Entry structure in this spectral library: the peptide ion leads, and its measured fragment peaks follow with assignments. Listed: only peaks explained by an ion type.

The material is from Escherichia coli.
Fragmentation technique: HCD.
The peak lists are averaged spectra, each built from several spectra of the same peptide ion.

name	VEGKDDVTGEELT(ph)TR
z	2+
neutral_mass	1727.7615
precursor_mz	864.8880
175.119 16 = y1 / 201.123 12 = a2 / 229.118 10 = b2
276.167 25 = y2 / 359.203 10 = y3-H3PO4 / 644.288 12 = b6
701.843 31 = y13-H3PO4++ / 743.357 15 = b7 / 766.362 16 = y14-H3PO4++
787.395 20 = y7-H3PO4 / 815.899 100 = parent-H3PO4++ / 888.442 36 = y8-H3PO4
986.418 12 = y8 / 987.511 11 = y9-H3PO4 / 1102.534 15 = y10-H3PO4
1217.566 25 = y11-H3PO4 / 1315.537 9 = y11
Certainty: 0.90
Alternatives: VEGKDDVTGEELTT(ph)R | 0.10

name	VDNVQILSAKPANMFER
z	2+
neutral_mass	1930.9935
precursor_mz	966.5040
175.120 20 = y1 / 186.125 7 = int. NV-CO / 201.124 4 = int. LS
214.119 6 = int. NV / 215.103 7 = b2 / 228.135 8 = int. VQ
230.078 5 = int. DN / 242.151 8 = int. QI / 329.147 54 = b3
342.179 9 = int. NVQ / 400.221 23 = a4 / 428.215 28 = b4
457.205 11 = int. DNVQ / 539.249 14 = b5-NH3 / 556.273 24 = b5
652.334 20 = b6-NH3 / 669.358 18 = b6 / 688.872 6 = y12++
744.392 8 = y13-NH3++ / 752.902 12 = y13++ / 859.458 13 = y15++
864.405 100 = y7 / 957.997 15 = parent-NH3++ / 992.505 39 = y8
1063.537 32 = y9 / 1150.571 83 = y10 / 1263.654 88 = y11
1376.743 39 = y12 / 1487.781 11 = y13-NH3 / 1504.796 28 = y13
Certainty: 0.99

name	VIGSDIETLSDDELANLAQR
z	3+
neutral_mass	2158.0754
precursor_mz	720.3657
175.119 56 = y1 / 185.165 49 = a2 / 187.144 18 = int. TL-CO
197.128 21 = int. TL-H2O / 200.139 18 = int. NL-CO / 201.123 26 = int. LS
213.160 23 = b2 / 215.139 20 = int. TL / 228.134 22 = int. NL
270.181 22 = b3 / 303.177 20 = y2 / 374.214 47 = y3
487.300 21 = y4 / 601.346 66 = y5 / 672.381 100 = y6
785.471 35 = y7 / 815.414 17 = b8 / 1231.589 21 = y11
Certainty: 0.99

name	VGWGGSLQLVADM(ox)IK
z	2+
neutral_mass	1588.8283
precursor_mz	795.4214
129.102 60 = a2 / 130.086 15 = y1-NH3 / 147.113 30 = y1
159.092 100 = Imm-W / 258.146 13 = int. GSL / 400.198 14 = b4
522.260 14 = y4 / 529.299 13 = y5-CH4SO / 593.297 32 = y5
692.368 19 = y6 / 805.448 19 = y7 / 933.502 12 = y8
1183.669 18 = y12-CH4SO / 1247.665 16 = y12
Certainty: 0.99

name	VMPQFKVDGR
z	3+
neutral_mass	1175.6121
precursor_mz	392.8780
84.082 36 = Imm-K-NH3 / 104.054 29 = Imm-M / 120.081 25 = Imm-F
175.120 18 = y1 / 203.122 100 = a2 / 231.117 14 = b2
232.142 75 = y2 / 316.177 21 = y8+++ / 347.169 14 = y3
416.229 24 = y7-H2O++ / 416.724 29 = y7-NH3++ / 446.240 19 = y4
473.761 81 = y8++ / 539.285 15 = y9++ / 574.333 25 = y5
721.402 70 = y6 / 849.459 16 = y7
Certainty: 0.99

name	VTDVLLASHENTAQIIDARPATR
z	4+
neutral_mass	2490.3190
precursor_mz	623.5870
110.072 28 = Imm-H / 173.129 72 = a2 / 175.119 37 = y1
199.072 31 = int. TD-H2O / 201.123 62 = b2 / 215.103 24 = int. DV
217.082 25 = int. TD / 298.141 28 = b3-H2O / 316.150 57 = b3
328.187 26 = int. DVL / 336.201 68 = y6++ / 564.963 25 = y15+++
565.297 29 = y15+++ isotope / 593.973 27 = y16+++ / 594.307 32 = y16+++ isotope
617.655 49 = y17+++ / 655.348 70 = y18+++ / 671.390 22 = y6
693.043 84 = y19+++ / 713.890 26 = y13++ / 726.068 30 = y20+++
764.411 100 = y21+++ / 778.411 46 = y14++ / 798.089 52 = y22+++
846.943 37 = y15++ / 890.459 56 = y16++ / 925.976 62 = y17++
982.520 33 = y18++
Certainty: 0.99